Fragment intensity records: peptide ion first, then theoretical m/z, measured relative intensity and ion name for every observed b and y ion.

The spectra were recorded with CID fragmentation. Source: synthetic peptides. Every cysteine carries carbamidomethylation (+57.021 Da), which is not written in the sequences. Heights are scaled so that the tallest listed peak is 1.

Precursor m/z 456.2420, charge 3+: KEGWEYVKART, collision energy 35
555.291 1.000 y9++;
475.299 0.890 y4+;
347.204 0.497 y3+;
574.367 0.361 y5+;
630.288 0.214 b5+;
737.430 0.205 y6+;
793.352 0.146 b6+;
866.473 0.093 y7+;
433.740 0.086 y7++;
892.420 0.079 b7+;
276.167 0.055 y2+;
258.145 0.030 b2+;
501.246 0.029 b4+;
129.576 0.025 b2++;
446.714 0.021 b7++;
315.166 0.011 b3+;
315.648 0.011 b5++;
251.126 0.004 b4++;
1052.552 0.004 y8+;
510.761 0.004 b8++;
158.087 0.002 b3++;
138.587 0.001 y2++;
174.106 0.001 y3++;
1109.574 0.001 y9+;
1091.552 0.001 b9+;
1020.515 0.001 b8+

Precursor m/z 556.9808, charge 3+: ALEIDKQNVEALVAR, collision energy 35
742.907 1.000 y13++;
658.388 0.790 y6+;
529.346 0.447 y5+;
506.277 0.435 b9++;
678.386 0.430 y12++;
570.798 0.280 b10++;
345.224 0.280 y3+;
458.309 0.263 y4+;
662.859 0.258 b12++;
606.317 0.208 b11++;
621.844 0.152 y11++;
456.743 0.144 b8++;
712.393 0.123 b13++;
912.479 0.099 b8+;
246.156 0.093 y2+;
314.171 0.090 b3+;
185.128 0.089 b2+;
542.282 0.070 b5+;
427.255 0.066 b4+;
1011.547 0.059 b9+;
670.377 0.042 b6+;
757.457 0.039 y7+;
747.912 0.038 b14++;
379.232 0.038 y7++;
329.698 0.036 y6++;
564.330 0.028 y10++;
798.436 0.026 b7+;
399.721 0.023 b7++;
799.449 0.021 y14++;
229.658 0.017 y4++;
175.119 0.016 y1+;
436.253 0.014 y8++;
500.283 0.013 y9++;
871.500 0.011 y8+;
265.176 0.010 y5++;
1211.627 0.006 b11+;
1140.589 0.004 b10+;
999.558 0.003 y9+;
173.116 0.001 y3++;
1324.711 0.001 b12+;
335.692 0.001 b6++;
1127.653 0.001 y10+

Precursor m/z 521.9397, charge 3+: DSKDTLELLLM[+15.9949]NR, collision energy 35
549.281 1.000 y4+;
436.197 0.494 y3+;
451.727 0.460 b8++;
902.447 0.393 b8+;
638.329 0.300 b11++;
564.811 0.274 b10++;
662.365 0.245 y5+;
789.362 0.227 b7+;
289.162 0.183 y2+;
331.686 0.175 y5++;
1015.531 0.123 b9+;
660.320 0.120 b6+;
275.144 0.109 y4++;
452.750 0.067 y7++;
775.449 0.058 y6+;
395.185 0.053 b7++;
695.350 0.049 b12++;
904.492 0.041 y7+;
681.376 0.016 y11++;
1017.576 0.014 y8+;
547.236 0.014 b5+;
175.119 0.013 y1+;
724.893 0.013 y12++;
330.664 0.009 b6++;
203.066 0.005 b2+;
446.188 0.004 b4+;
617.329 0.003 y10++;
1128.615 0.003 b10+;
218.602 0.003 y3++;
274.122 0.001 b5++;
166.084 0.001 b3++

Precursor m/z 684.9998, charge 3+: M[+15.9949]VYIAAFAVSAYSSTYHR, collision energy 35
903.944 1.000 y16++;
822.412 0.367 y15++;
765.870 0.315 y14++;
410.174 0.114 b3+;
730.352 0.104 y13++;
247.111 0.070 b2+;
953.478 0.066 y17++;
665.333 0.051 b6+;
594.296 0.044 b5+;
621.299 0.043 y11++;
523.258 0.041 b4+;
576.289 0.037 y4+;
913.416 0.036 y7+;
750.353 0.035 y6+;
812.401 0.034 b7+;
536.246 0.030 y9++;
984.453 0.030 y8+;
883.438 0.027 b8+;
312.178 0.025 y2+;
1071.485 0.025 y9+;
457.212 0.024 y7++;
694.833 0.024 y12++;
475.241 0.022 y3+;
939.940 0.021 b17++;
492.730 0.020 y8++;
375.680 0.019 y6++;
982.507 0.009 b9+;
1170.554 0.007 y10+;
1069.539 0.005 b10+;
332.164 0.005 y5++;
1241.591 0.005 y11+;
1140.576 0.005 b11+;
238.124 0.002 y3++;
1390.671 0.002 b13+;
1303.639 0.001 b12+

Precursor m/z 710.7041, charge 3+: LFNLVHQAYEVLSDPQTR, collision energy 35
657.846 1.000 b11++;
501.278 0.677 y4+;
703.337 0.592 y6+;
757.904 0.530 b13++;
815.417 0.477 b14++;
816.421 0.426 y7+;
616.305 0.421 y5+;
608.311 0.248 b10++;
1215.616 0.108 b10+;
714.388 0.060 b12++;
1314.684 0.057 b11+;
978.497 0.047 b17++;
923.510 0.044 b8+;
915.489 0.042 y8+;
408.714 0.042 y7++;
1086.573 0.035 b9+;
927.973 0.030 b16++;
543.790 0.028 b9++;
458.248 0.024 y8++;
1044.532 0.019 y9+;
251.143 0.015 y4++;
587.355 0.014 b5+;
935.476 0.013 y16++;
604.301 0.013 y10++;
522.770 0.012 y9++;
821.913 0.010 y14++;
488.287 0.009 b4+;
375.203 0.008 b3+;
276.167 0.008 y2+;
639.820 0.008 y11++;
878.455 0.007 y15++;
852.473 0.007 b7+;
1629.827 0.007 b14+;
404.225 0.006 y3+;
724.414 0.005 b6+;
261.160 0.004 b2+;
462.259 0.004 b8++;
1427.768 0.002 b12+;
1207.595 0.002 y10+;
308.656 0.002 y5++;
352.172 0.001 y6++;
1278.632 0.001 y11+;
1406.691 0.001 y12+

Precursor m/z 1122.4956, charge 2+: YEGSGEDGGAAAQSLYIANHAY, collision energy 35
1051.521 1.000 y9+;
1250.616 0.986 y11+;
851.405 0.976 y7+;
976.443 0.854 y20++;
1321.654 0.808 y12+;
1506.734 0.746 y15+;
1031.959 0.572 b21++;
575.257 0.569 y5+;
1179.579 0.555 y10+;
688.341 0.549 y6+;
1393.587 0.416 b15+;
1669.734 0.388 b17+;
852.301 0.371 b9+;
1193.471 0.345 b13+;
994.375 0.343 b11+;
1556.650 0.341 b16+;
964.489 0.314 y8+;
1621.760 0.310 y16+;
738.258 0.293 b7+;
1065.412 0.284 b12+;
923.338 0.222 b10+;
1392.691 0.211 y13+;
1449.712 0.160 y14+;
947.932 0.152 y19++;
1740.771 0.129 b18+;
504.220 0.126 y4+;
1280.503 0.125 b14+;
996.440 0.123 b20++;
904.416 0.114 y18++;
1854.814 0.083 b19+;
1807.825 0.076 y18+;
390.177 0.067 y3+;
1040.964 0.057 y21++;
623.231 0.053 b6+;
1750.803 0.047 y17+;
795.279 0.045 b8+;
437.167 0.030 b4+;
494.188 0.026 b5+;
1951.878 0.019 y20+;
725.360 0.018 y14++;
350.135 0.014 b3+;
661.330 0.009 y12++;
1894.857 0.006 y19+;
875.905 0.003 y17++;
811.384 0.001 y16++

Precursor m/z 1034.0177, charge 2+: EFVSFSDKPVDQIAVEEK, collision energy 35
1127.594 1.000 y10+;
1251.589 0.407 b11+;
816.446 0.402 y7+;
1255.689 0.362 y11+;
846.428 0.310 y15++;
1457.748 0.243 y13+;
575.304 0.194 y5+;
1662.837 0.137 b15+;
1370.716 0.124 y12+;
931.473 0.124 y8+;
895.962 0.120 y16++;
1791.880 0.115 b16+;
1492.732 0.109 b13+;
896.444 0.109 b16++;
812.346 0.094 b7+;
504.266 0.093 y4+;
802.912 0.091 y14++;
940.441 0.081 b8+;
688.388 0.078 y6+;
1563.769 0.071 b14+;
405.198 0.062 y3+;
1691.849 0.062 y15+;
1604.817 0.061 y14+;
1136.562 0.050 b10+;
628.348 0.043 y11++;
782.388 0.041 b14++;
610.287 0.040 b5+;
1920.923 0.036 b17+;
1379.648 0.036 b12+;
729.378 0.025 y13++;
463.219 0.023 b4+;
697.319 0.021 b6+;
564.301 0.018 y10++;
376.187 0.018 b3+;
831.922 0.018 b15++;
690.328 0.018 b12++;
960.965 0.016 b17++;
1790.917 0.009 y16+;
568.785 0.009 b10++;
519.251 0.006 b9++;
626.298 0.005 b11++;
1037.494 0.002 b9+

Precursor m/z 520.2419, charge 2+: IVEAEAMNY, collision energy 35
498.202 1.000 y4+;
542.282 0.828 b5+;
858.403 0.540 b8+;
744.360 0.399 b7+;
613.319 0.344 b6+;
296.124 0.254 y2+;
182.081 0.251 y1+;
427.165 0.220 y3+;
827.324 0.131 y7+;
413.239 0.088 b4+;
627.244 0.082 y5+;
698.281 0.079 y6+;
213.160 0.071 b2+;
342.202 0.058 b3+;
926.392 0.007 y8+

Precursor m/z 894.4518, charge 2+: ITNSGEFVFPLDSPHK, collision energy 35
940.489 1.000 y8+;
793.420 0.903 y7+;
1186.625 0.356 y10+;
1039.557 0.322 y9+;
848.415 0.173 b8+;
995.483 0.170 b9+;
787.386 0.165 y14++;
1372.690 0.124 y12+;
468.257 0.087 y4+;
1320.647 0.079 b12+;
1315.668 0.077 y11+;
837.910 0.065 y15++;
749.346 0.046 b7+;
821.399 0.046 b15++;
1459.722 0.045 y13+;
583.283 0.044 y5+;
602.278 0.037 b6+;
381.224 0.035 y3+;
730.364 0.034 y13++;
1407.679 0.031 b13+;
696.367 0.031 y6+;
1641.791 0.026 b15+;
1205.620 0.024 b11+;
473.235 0.019 b5+;
1573.765 0.018 y14+;
520.282 0.014 y9++;
1092.536 0.014 b10+;
284.172 0.013 y2+;
416.214 0.013 b4+;
686.848 0.011 y12++;
658.338 0.006 y11++;
329.182 0.005 b3+;
1504.732 0.002 b14+

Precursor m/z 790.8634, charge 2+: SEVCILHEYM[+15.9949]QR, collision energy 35
879.378 1.000 y6+;
682.826 0.668 y10++;
992.462 0.623 y7+;
742.319 0.528 y5+;
613.276 0.331 y4+;
633.292 0.315 y9++;
968.451 0.277 b8+;
1105.546 0.194 y8+;
839.408 0.193 b7+;
589.265 0.186 b5+;
702.349 0.136 b6+;
1131.514 0.114 b9+;
476.181 0.088 b4+;
1406.608 0.081 b11+;
1265.577 0.075 y9+;
747.347 0.074 y11++;
553.277 0.064 y8++;
450.213 0.061 y3+;
316.150 0.060 b3+;
440.193 0.060 y6++;
1364.645 0.043 y10+;
1278.549 0.035 b10+;
566.261 0.028 b9++;
496.735 0.025 y7++;
303.178 0.023 y2+;
420.208 0.002 b7++